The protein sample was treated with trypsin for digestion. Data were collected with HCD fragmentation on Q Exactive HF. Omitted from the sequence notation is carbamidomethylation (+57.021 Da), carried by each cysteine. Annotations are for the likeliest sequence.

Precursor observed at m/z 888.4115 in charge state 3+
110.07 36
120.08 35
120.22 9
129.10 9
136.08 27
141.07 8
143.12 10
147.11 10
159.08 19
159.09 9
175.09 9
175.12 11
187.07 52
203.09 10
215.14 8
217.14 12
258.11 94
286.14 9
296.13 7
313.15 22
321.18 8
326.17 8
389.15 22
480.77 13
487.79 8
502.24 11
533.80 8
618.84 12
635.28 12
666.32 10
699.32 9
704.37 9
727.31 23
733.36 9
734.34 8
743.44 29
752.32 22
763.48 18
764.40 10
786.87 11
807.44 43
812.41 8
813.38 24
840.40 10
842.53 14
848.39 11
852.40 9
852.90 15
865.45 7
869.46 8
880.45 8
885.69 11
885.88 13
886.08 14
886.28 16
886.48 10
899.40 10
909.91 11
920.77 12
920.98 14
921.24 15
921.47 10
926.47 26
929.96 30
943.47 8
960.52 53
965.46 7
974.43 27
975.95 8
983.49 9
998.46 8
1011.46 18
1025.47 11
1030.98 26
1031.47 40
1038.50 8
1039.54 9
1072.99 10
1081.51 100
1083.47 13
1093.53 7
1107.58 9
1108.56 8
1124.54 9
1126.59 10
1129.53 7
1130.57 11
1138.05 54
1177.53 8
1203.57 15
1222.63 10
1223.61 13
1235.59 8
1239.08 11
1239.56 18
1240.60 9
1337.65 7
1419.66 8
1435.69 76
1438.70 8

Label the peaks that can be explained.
{"175.12": "y1+ +R", "635.28": "y4+ +CWN", "734.34": "y5+ +V", "848.39": "y6+ +N", "1011.46": "y7+ +Y", "1124.54": "y8+ +I", "1223.61": "y9+ +V", "1435.69": "y11+ +PD", "786.87": "y12++ +H", "852.40": "y13++ +M", "909.91": "y14++ +D", "974.43": "y15++ +E", "1030.98": "y16++ +L", "1081.51": "y17++ +T", "1138.05": "y18++ +I", "1203.57": "y19++ +M", "1239.08": "y20++ +A", "187.07": "b2+ +GE", "258.11": "b3+ +A", "389.15": "b4+ +M", "502.24": "b5+ +I", "965.46": "b17++", "1072.99": "y17-NH3++", "1129.53": "y18-NH3++", "899.40": "b16-H2O++", "159.08": "a2+", "175.09": "AM-CO internal", "203.09": "AM internal", "215.14": "IT internal", "110.07": "immonium H", "136.08": "immonium Y", "159.09": "immonium W", "852.90": "y13++ isotope", "1031.47": "y16++ isotope"}

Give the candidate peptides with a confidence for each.
1. GEAMITLEDMHPDVIYNVCWNR: secure

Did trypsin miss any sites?
It has none.

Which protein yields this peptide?
Protein phosphatase Slingshot homolog 1 (SMAX5B_016529, A0A2U9BU67), residues 1943 to 1964 (other genes whose proteins hold it: 2).